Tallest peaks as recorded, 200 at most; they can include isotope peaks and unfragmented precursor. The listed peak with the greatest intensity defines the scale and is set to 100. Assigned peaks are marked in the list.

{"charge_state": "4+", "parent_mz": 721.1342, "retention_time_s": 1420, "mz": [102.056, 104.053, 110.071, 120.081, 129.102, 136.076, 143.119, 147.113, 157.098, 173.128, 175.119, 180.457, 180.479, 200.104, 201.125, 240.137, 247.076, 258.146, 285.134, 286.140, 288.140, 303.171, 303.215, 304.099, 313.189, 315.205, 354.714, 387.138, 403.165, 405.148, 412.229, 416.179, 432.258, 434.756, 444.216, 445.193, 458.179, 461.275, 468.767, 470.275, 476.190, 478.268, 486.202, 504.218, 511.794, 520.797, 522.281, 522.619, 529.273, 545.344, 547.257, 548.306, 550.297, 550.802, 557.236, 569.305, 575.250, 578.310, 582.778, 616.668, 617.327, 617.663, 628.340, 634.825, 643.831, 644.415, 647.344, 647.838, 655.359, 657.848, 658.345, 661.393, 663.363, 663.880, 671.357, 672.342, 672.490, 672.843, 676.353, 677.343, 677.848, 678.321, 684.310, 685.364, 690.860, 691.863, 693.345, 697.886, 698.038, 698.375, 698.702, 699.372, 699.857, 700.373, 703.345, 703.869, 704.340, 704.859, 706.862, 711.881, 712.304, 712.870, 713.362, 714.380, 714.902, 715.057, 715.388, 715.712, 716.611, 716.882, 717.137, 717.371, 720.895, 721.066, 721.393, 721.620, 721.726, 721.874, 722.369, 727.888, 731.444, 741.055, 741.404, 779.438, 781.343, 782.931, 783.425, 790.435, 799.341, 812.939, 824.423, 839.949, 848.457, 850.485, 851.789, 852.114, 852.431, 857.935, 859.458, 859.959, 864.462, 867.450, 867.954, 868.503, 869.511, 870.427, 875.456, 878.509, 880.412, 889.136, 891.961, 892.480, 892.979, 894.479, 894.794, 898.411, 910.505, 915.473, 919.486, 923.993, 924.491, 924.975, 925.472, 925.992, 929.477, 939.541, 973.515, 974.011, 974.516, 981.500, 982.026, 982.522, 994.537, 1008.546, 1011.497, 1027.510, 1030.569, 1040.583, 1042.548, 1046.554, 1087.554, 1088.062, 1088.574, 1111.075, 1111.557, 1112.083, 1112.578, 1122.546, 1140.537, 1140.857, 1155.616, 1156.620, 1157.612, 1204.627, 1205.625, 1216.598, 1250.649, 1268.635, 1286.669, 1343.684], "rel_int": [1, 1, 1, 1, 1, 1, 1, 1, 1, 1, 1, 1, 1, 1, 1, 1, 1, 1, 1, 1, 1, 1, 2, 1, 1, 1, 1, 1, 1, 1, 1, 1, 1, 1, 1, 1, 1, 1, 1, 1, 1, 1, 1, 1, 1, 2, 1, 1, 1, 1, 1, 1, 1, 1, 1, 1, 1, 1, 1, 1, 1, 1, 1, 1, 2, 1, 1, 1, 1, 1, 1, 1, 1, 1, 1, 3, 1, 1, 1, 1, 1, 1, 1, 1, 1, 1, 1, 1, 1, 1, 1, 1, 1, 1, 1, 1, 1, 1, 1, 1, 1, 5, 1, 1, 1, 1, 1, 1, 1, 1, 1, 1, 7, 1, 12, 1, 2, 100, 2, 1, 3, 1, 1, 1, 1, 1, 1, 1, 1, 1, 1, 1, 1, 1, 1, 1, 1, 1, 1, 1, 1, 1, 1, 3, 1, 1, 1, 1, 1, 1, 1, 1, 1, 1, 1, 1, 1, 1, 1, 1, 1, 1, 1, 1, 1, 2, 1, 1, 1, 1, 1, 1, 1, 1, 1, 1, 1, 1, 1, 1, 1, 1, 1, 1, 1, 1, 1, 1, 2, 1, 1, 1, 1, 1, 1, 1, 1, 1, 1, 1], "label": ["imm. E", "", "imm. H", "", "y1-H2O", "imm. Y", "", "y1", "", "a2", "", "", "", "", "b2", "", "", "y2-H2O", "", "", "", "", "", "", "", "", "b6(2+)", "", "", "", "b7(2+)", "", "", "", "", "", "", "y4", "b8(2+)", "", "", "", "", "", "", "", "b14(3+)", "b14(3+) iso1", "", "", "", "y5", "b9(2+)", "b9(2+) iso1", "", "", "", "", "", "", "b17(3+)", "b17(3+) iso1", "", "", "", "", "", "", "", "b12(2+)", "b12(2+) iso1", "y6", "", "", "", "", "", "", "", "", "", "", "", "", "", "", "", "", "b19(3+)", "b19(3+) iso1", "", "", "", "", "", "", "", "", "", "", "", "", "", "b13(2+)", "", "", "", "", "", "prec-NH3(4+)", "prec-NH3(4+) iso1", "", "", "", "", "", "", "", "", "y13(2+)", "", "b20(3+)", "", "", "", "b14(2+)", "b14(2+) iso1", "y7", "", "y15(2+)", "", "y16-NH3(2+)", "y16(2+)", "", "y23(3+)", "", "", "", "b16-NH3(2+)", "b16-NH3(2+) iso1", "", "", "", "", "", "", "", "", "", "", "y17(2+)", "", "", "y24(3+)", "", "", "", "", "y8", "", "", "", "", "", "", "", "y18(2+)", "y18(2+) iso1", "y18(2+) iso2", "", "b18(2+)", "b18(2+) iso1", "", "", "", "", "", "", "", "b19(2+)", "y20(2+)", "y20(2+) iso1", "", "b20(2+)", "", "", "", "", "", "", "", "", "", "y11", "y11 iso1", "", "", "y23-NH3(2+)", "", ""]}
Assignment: SLKNHKDIYSAGIHIGDLEEISGKEK [strong, 90%]
Calculated monoisotopic mass: 2880.4981 Da; Precursor error: +3.3 ppm; Intensity explained: 6%; Bond coverage: 19 of 25; Neutral mass: 2880.508 Da; Stretches of unproven order: S1-L2, N4-K6, G16-D17, G23-E25

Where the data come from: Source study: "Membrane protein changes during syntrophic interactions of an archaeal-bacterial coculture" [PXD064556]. Species listed for the study: Nitratidesulfovibrio vulgaris str. Hildenborough and Methanococcus maripaludis S2. Conditions of this sample: treatment: monoculture; material: whole cells; medium: CCMA medium, anaerobic, 37 °C; time: stationary phase. Digested with trypsin. Data were collected with HCD fragmentation on Orbitrap Exploris 480.